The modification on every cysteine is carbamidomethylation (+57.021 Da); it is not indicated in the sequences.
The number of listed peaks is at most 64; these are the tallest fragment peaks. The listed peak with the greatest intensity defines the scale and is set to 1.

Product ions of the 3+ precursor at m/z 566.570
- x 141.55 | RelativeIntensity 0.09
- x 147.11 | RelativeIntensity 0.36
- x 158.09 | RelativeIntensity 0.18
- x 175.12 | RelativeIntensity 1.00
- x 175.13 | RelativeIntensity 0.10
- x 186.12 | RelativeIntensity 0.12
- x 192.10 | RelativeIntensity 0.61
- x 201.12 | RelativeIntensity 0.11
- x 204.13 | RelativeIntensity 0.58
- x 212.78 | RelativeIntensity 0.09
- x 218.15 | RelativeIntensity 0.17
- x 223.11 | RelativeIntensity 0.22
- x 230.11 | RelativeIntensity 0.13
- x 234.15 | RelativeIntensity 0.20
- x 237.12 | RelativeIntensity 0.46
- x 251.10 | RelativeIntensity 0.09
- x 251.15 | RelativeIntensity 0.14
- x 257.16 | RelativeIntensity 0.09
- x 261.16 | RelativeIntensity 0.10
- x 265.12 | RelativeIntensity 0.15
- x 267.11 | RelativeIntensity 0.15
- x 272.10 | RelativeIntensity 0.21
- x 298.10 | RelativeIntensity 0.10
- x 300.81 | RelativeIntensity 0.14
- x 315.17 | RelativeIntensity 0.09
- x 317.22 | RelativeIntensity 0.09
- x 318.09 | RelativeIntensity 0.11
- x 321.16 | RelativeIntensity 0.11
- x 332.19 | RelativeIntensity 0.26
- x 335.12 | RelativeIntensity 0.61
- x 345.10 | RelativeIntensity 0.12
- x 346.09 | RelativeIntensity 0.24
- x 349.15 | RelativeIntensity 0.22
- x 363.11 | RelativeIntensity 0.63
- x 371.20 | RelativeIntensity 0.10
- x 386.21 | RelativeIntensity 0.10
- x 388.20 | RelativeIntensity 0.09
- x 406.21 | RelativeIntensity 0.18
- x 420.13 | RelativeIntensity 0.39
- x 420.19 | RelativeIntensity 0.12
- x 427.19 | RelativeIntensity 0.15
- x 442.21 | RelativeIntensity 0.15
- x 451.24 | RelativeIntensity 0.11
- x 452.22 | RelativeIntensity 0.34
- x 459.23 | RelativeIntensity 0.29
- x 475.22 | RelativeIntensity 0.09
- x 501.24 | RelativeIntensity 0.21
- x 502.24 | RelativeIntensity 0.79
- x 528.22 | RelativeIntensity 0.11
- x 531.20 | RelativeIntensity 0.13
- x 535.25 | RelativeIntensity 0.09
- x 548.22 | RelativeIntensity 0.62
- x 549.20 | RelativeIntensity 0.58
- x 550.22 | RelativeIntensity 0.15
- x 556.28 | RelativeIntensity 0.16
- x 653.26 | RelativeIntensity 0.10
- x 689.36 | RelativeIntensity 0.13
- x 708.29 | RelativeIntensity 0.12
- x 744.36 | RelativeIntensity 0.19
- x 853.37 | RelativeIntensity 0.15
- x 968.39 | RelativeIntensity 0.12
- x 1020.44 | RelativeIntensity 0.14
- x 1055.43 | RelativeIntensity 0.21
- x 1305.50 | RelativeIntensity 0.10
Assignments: 147.11 y1, 234.15 y2, 237.12 a2, 265.12 b2, 371.20 y3, 427.19 y7²⁺, 528.22 y9²⁺, 556.28 y5, 653.26 y11²⁺, 708.29 y12-H2O²⁺, 853.37 y7, 968.39 y8, 1055.43 y9
Top hit: YTQSYSN[Deamidated]CHGQHSK (confident, 99%)
Calculated mass: 1696.6900 Da | Share of listed intensity explained: 17% | Bond coverage: 9 of 13 | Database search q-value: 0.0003 | Measured neutral mass: 1696.688 Da

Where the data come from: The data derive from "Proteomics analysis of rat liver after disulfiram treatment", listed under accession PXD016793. Origin (species): Rattus norvegicus. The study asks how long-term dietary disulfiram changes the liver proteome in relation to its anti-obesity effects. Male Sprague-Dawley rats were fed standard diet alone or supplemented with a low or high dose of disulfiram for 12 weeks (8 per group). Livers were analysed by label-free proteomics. Liver homogenized in sodium deoxycholate buffer, reduced/alkylated (TCEP, chloroacetamide), trypsin digested, SDB-RPS StageTip cleanup; nanoLC C18 120 min gradient, Q Exactive HF-X DDA top20 HCD positive mode; MaxQuant LFQ. Recorded for this sample: strain: Sprague-Dawley; material: liver; treatment: disulfiram; dose: 100 mg/kg body weight; medium: standard diet; time: 12 weeks. Protein digestion was performed with trypsin. Fragment ions were generated by HCD.